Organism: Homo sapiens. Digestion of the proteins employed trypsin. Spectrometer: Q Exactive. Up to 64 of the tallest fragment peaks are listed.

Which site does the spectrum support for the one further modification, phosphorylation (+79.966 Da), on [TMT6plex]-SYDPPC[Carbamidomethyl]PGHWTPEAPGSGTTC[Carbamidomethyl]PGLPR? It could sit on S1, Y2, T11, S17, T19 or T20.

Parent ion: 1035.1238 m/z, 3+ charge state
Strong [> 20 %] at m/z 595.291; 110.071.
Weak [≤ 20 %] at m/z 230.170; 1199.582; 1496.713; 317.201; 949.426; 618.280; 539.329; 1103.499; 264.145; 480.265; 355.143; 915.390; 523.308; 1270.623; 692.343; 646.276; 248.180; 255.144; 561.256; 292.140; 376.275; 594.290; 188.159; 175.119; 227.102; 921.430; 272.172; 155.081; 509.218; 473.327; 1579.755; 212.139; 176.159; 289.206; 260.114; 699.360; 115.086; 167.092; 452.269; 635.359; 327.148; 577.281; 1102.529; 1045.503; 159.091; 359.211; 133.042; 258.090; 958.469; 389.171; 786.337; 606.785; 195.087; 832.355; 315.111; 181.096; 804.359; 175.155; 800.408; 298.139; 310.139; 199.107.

T11, not S17, is consistent with y12 at 1199.582, y13 at 1270.623 and y15 at 1496.713. Supporting ion data: y12 at 1199.582, y13 at 1270.623 and y15 at 1496.713. Fit: T11, not T19. b3 at 595.291, b6 at 949.426 and b8 at 1103.499 can be explained by T11 but not by Y2. The site is T11: [TMT6plex]-SYDPPC[Carbamidomethyl]PGHWT[Phospho]PEAPGSGTTC[Carbamidomethyl]PGLPR.

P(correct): 99%
Peak identities: 595.291 [b3], 110.071 [imm. H], 230.170 [cleaved tag], 1199.582 [y12], 1496.713 [y15], 317.201 [b1], 949.426 [b6], 539.329 [y5], 1103.499 [b8], 480.265 [b2], 355.143 [int PPC[Carbamidomethyl]], 1270.623 [y13], 692.343 [b4], 646.276 [int PPC[Carbamidomethyl]PGH], 255.144 [y2-NH3], 292.140 [int PGH], 175.119 [y1], 227.102 [int PE], 921.430 [a6], 272.172 [y2], 155.081 [int PG], 509.218 [int PPC[Carbamidomethyl]PG], 1579.755 [y16-H3PO4], 289.206 [a1], 699.360 [y6], 167.092 [int GH-CO], 452.269 [a2], 577.281 [b3-H2O], 1102.529 [y11], 1045.503 [y10], 159.091 [imm. W], 133.042 [imm. C(cam)], 258.090 [int PC[Carbamidomethyl]], 958.469 [y9], 195.087 [int GH], 315.111 [int C[Carbamidomethyl]PG], 800.408 [y7], 298.139 [int PEA], 310.139 [int DPP], 199.107 [int PE-CO]